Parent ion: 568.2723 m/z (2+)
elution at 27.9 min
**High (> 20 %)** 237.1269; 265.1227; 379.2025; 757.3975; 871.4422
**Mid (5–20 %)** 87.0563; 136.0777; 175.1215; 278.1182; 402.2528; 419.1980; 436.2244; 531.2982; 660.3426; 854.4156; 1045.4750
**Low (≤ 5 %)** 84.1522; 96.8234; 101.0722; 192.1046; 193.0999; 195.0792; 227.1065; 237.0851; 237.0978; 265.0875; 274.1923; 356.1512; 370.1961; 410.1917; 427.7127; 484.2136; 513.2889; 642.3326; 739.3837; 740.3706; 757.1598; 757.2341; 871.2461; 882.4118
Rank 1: TYNPEEGAVR
Confidence in the match: high, 99%
Modifications: none
Precursor mass error: -0.4 ppm
Explained intensity: 88%
Backbone bonds with an ion: 7 of 9
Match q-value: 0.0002
Precursor neutral mass: 1134.530 Da
Residues whose order the peaks leave open: T1-Y2, G7-A8
Assignments: immonium N = 87.0563, immonium Y = 136.0777, y1 = 175.1215, internal PE = 227.1065, a2 = 237.1269, b2 = 265.1227, y2 = 274.1923, internal YN = 278.1182, internal PEE = 356.1512, y7-H2O++ = 370.1961, y7++ = 379.2025, y4 = 402.2528, y8-NH3++ = 427.7127, y8++ = 436.2244, internal PEEGA = 484.2136, y5-H2O = 513.2889, y5 = 531.2982, y6-H2O = 642.3326, y6 = 660.3426, y7-H2O = 739.3837, y7-NH3 = 740.3706, y7 = 757.3975, y8-NH3 = 854.4156, y8 = 871.4422

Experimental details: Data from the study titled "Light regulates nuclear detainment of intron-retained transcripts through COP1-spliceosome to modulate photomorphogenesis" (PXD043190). The analysed material came from Arabidopsis thaliana. Sample details: genotype: DCS1 overexpression (YFP tag); treatment: immunoprecipitation bait DCS1 (YFP tag). The enzyme used for digestion was trypsin. Fragmentation: HCD; instrument: Orbitrap Fusion.